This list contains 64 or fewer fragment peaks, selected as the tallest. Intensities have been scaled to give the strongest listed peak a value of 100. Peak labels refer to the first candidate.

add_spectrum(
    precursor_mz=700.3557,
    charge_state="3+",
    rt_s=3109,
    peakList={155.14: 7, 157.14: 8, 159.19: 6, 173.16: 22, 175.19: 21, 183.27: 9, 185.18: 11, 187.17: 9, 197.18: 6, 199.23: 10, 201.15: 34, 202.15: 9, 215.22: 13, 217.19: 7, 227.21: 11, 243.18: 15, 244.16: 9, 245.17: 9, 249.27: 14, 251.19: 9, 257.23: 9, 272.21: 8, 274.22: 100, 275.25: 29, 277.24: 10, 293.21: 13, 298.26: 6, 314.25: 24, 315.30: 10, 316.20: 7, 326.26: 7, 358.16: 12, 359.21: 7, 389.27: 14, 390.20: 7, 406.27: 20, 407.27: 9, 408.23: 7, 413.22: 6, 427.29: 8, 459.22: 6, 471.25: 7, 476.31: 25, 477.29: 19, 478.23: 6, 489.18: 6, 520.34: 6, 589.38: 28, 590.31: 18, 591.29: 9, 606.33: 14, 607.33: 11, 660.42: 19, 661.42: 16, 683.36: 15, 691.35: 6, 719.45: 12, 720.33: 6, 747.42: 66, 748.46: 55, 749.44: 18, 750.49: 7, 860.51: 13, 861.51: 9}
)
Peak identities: y1 +R (175.19) | y2 +V (274.22) | y3 +D (389.27) | y4 +S (476.31) | y5 +I (589.38) | y6 +A (660.42) | y7 +S (747.42) | y8 +I (860.51) | b2 +AE (201.15) | b3 +L (314.25) | b5 +YE (606.33) | b6 +I (719.45) | y1-H2O (157.14) | y2-NH3 (257.23) | a2 (173.16) | y8 13C (861.51)
Assignment: AELYEILEDYISAISDVR, probability 99%
PTMs: none
Theoretical neutral mass: 2098.0470 Da
Mass error: -0.8 ppm
Bonds covered: 12 of 17
Taxon: Apis mellifera
Order not shown by the fragments: A1-E2, Y4-E5, L7-Y10

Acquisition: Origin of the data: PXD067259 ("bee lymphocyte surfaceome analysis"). The origin of the sample is Apis mellifera. Conditions of this sample: material: hemocytes; extract: cell-surface tryptic shaving peptides. Digestion protease: trypsin. Peptides were fragmented with HCD and the spectra were recorded on Orbitrap Exploris 240. MS2 resolution: low (0.5 m/z tolerance).